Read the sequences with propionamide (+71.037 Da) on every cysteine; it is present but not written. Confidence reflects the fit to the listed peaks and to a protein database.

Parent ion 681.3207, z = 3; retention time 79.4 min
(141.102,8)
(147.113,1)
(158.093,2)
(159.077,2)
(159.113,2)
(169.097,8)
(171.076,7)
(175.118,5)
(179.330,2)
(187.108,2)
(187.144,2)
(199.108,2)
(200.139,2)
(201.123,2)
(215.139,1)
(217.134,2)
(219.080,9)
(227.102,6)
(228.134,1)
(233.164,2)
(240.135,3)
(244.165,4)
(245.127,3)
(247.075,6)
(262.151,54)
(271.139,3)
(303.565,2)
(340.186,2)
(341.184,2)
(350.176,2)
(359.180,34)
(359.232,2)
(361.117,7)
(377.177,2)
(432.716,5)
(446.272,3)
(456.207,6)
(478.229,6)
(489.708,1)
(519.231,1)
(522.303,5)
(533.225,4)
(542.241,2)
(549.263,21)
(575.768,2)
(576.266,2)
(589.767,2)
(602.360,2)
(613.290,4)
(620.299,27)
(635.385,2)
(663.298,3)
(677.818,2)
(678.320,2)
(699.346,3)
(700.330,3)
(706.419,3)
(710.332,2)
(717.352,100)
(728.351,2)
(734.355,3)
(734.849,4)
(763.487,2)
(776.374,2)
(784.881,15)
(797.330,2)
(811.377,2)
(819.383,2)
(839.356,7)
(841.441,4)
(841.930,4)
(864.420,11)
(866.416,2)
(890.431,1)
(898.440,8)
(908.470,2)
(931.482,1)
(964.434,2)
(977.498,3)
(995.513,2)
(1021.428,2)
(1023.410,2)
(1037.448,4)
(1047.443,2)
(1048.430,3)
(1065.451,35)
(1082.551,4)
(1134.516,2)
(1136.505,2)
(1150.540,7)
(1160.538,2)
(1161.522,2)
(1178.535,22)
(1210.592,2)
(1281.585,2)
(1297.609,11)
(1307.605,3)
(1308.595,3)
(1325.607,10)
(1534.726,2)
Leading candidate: DMNLTLEPEIFPAATDSR with a sodium ion in place of a proton (+21.982 Da); the site is not settled 0.90
From protein: N-acyl-aliphatic-L-amino acid amidohydrolase (ACY1, F1MR63) | Position in protein: 350-367 | Neutral mass: 2040.940 Da
Assignments: int(PA-28) = 141.102, y1-17 = 158.093, int(PA) = 169.097, y1 = 175.118, int(LT-28) = 187.144, int(EP-28) = 199.108, int(NL-28) = 200.139, int(LT) = 215.139, a2 = 219.080, int(EP) = 227.102, int(NL) = 228.134, int(PAA) = 240.135, y2-17 = 245.127, b2 = 247.075, y2 = 262.151, int(LEP) = 340.186, int(PAAT) = 341.184, y7-18^2 = 350.176, y7^2 = 359.180, b3 = 361.117, y3 = 377.177, y8^2 = 432.716, int(PAATD) = 456.207, y4 = 478.229, y5 = 549.263, y11^2 = 613.290, y6 = 620.299, y12^2 = 677.818, y12^2 isotope = 678.320, y7-18 = 699.346, y7-17 = 700.330, y7 = 717.352, y13^2 = 734.355, y14-17^2 = 776.374, y14^2 = 784.881, y8 = 864.420, y16^2 = 898.440, y9 = 977.498, b9-18 = 1047.443, b9-17 = 1048.430, b9 = 1065.451, a10 = 1150.540, b10 = 1178.535, a11 = 1297.609, b11-18 = 1307.605, b11 = 1325.607

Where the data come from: The origin of the sample is Bos taurus. Kidney cortex and medulla powder was lysed, separated by SDS-PAGE, and each lane cut into 10 slices for in-gel trypsin digestion. Peptides were run on EASY-nLC 1200 C18 nanoLC with a Q Exactive HF Orbitrap; slice data merged per animal. Experimental condition: strain: German Holstein; material: kidney cortex and medulla; medium: total mixed ration, 15% crude protein. Enzyme used for proteolysis: trypsin. The peptides were measured on Q Exactive HF.